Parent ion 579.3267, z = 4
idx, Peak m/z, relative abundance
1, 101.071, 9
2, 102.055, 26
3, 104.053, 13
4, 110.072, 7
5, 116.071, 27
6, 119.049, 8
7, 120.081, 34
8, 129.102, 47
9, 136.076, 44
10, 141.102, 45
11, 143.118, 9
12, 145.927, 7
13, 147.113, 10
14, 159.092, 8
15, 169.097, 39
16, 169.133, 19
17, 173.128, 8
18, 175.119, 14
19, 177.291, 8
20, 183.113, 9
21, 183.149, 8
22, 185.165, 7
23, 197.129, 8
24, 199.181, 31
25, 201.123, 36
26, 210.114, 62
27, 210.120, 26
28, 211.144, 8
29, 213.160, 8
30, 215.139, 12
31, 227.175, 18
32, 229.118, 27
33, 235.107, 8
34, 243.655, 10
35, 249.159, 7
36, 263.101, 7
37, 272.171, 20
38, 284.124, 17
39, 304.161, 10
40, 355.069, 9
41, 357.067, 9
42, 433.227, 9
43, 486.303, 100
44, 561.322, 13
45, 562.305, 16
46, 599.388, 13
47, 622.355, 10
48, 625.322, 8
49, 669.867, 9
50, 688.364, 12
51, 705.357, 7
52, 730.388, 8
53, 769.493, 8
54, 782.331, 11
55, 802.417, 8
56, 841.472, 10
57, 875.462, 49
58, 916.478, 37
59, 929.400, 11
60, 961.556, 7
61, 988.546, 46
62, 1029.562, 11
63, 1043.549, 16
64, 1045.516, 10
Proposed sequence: IIYDLRPM[Oxidation]ALDDLGLIPTLR
Chance of being right: 90%
Modifications: oxidation on M8 | Calculated monoisotopic mass: 2313.2766 Da | Precursor error: +0.5 ppm | Explained intensity: 22% | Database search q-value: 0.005 | Source protein: Signal transduction histidine-protein kinase/phosphatase DegS (degS, P13799) | Measured neutral mass: 2313.278 Da
Interpreted peaks:
486.303: y4
136.076: imm(Y)
199.181: a2
227.175: b2
175.119: y1
104.053: imm(M)
599.388: y5
243.655: y4 2+
769.493: y7

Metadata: The origin of the sample is Bacillus subtilis subsp. subtilis str. 168. Whole-cell crosslinking mass spectrometry maps protein-protein interactions in Bacillus subtilis. Cells were crosslinked in suspension with the cleavable crosslinker DSSO, lysed, and this dataset covers the cell debris (insoluble) proteome, digested, enriched and fractionated by strong cation exchange and peptide size exclusion chromatography. Interactions were used to validate AlphaFold-Multimer structural models. In-cell DSSO crosslinking, lysis, insoluble debris fraction, tryptic digestion, SCX enrichment/fractionation then peptide SEC; LC-MS/MS on Q Exactive HF with Ultimate 3000 UHPLC. Digestion protease: trypsin. Recorded on Q Exactive HF.